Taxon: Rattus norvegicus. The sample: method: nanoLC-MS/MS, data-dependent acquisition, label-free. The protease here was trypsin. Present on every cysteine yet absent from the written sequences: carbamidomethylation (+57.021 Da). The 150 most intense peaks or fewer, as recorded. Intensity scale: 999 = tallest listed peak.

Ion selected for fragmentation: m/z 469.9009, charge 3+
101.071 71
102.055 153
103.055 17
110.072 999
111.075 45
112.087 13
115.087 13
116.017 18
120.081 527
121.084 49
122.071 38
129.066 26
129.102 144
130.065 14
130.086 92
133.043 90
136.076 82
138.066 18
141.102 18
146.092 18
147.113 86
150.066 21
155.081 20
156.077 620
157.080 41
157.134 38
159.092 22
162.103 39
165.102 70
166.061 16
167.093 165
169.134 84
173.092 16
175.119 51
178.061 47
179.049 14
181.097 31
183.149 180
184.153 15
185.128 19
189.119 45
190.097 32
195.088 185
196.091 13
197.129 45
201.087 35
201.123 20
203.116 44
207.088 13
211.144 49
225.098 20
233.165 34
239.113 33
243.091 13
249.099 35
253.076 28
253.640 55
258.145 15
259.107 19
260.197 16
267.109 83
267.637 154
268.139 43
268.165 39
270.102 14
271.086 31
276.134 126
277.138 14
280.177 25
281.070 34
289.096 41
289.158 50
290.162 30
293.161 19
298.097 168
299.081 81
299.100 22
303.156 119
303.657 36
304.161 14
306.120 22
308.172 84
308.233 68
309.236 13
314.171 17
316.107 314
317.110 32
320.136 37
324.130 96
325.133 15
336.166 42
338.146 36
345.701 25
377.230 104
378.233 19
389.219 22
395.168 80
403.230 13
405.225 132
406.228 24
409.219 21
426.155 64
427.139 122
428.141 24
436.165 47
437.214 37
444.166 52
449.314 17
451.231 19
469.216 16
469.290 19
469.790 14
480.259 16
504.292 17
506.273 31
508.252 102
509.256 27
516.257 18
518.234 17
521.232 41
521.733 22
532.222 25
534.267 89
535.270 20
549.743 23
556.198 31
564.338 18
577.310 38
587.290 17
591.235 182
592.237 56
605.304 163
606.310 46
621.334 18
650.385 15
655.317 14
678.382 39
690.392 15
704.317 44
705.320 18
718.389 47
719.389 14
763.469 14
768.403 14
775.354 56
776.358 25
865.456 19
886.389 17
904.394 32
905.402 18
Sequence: VPLGHEAIFQCH
Estimated probability: 99%
Modifications: only the fixed ones
Molecular formula: C63H94N18O17S
Monoisotopic mass: 1406.6765 Da
Cleavages seen: 10 of 11
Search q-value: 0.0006
Measured neutral mass: 1406.681 Da
Peptide ends: one end was not made by the enzyme
What each peak is:
156.077: y1
316.107: y2
444.166: y3
591.235: y4
704.317: y5
775.354: y6
904.394: y7
521.232: y8++
549.743: y9++
197.129: b2
504.292: b5
138.066: y1-H2O
298.097: y2-H2O
426.155: y3-H2O
427.139: y3-NH3
886.389: y7-H2O
169.134: a2
157.134: internal AI-CO
167.093: internal GH-CO
173.092: internal EA-CO
183.149: internal PL-CO
185.128: internal AI
195.088: internal GH
201.087: internal EA
211.144: internal PL
239.113: internal HE-CO
249.099: internal HE-H2O
267.109: internal HE
268.165: internal PLG
276.134: internal FQ
289.096: internal QC
306.120: internal GHE-H2O
308.172: internal LGH
314.171: internal EAI
320.136: internal HEA-H2O
324.130: internal GHE
338.146: internal HEA
389.219: internal IFQ
395.168: internal GHEA
405.225: internal PLGH
436.165: internal FQC
437.214: internal LGHE
451.231: internal HEAI
534.267: internal PLGHE
605.304: internal PLGHEA
101.071: Imm-Q
102.055: Imm-E
110.072: Imm-H
120.081: Imm-F
133.043: Imm-C(cam)
111.075: Imm-H iso1
121.084: Imm-F iso1
157.080: y1 iso1
184.153: internal PL-CO iso1
196.091: internal GH iso1
277.138: internal FQ iso1
299.100: y2-H2O iso1
317.110: y2 iso1
325.133: internal GHE iso1
406.228: internal PLGH iso1
428.141: y3-NH3 iso1
521.733: y8++ iso1
535.270: internal PLGHE iso1
592.237: y4 iso1
606.310: internal PLGHEA iso1
705.320: y5 iso1
776.358: y6 iso1
905.402: y7 iso1